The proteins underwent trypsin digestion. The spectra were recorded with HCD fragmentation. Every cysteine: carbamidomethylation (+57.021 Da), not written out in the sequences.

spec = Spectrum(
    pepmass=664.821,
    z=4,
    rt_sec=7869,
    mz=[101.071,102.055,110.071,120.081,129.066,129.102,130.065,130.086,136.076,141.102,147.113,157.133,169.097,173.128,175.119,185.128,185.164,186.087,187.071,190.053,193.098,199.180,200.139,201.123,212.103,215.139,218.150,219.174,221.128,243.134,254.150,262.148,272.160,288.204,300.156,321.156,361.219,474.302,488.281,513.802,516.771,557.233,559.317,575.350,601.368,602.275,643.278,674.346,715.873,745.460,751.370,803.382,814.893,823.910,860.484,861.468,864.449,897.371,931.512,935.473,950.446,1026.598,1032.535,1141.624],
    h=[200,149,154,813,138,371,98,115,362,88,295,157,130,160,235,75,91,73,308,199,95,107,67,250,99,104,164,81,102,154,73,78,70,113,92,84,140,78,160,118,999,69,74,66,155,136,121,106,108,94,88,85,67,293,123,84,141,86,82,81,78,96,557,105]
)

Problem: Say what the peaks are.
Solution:
  175.119 y1
  262.148 y2
  361.219 y3
  474.302 y4
  575.350 y5
  745.460 y7
  860.484 y8
  931.512 y9
  715.873 y13^2
  823.910 y15^2
  129.066 b2
  186.087 b3
  897.371 b9
  101.071 a2
  254.150 internal GLT-H2O
  272.160 internal GLT
  102.055 imm(E)
  110.071 imm(H)
  120.081 imm(F)
  136.076 imm(Y)

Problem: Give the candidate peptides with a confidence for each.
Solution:
1. GAGYTFGQDISETFNHAN[Deamidated]GLTLVSR | confident

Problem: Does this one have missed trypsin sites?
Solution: No.

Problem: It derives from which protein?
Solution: Serine/threonine-protein phosphatase 2A catalytic subunit alpha isoform (PPP2CA, P67775), residues 215 to 239 (shared; other genes: 1).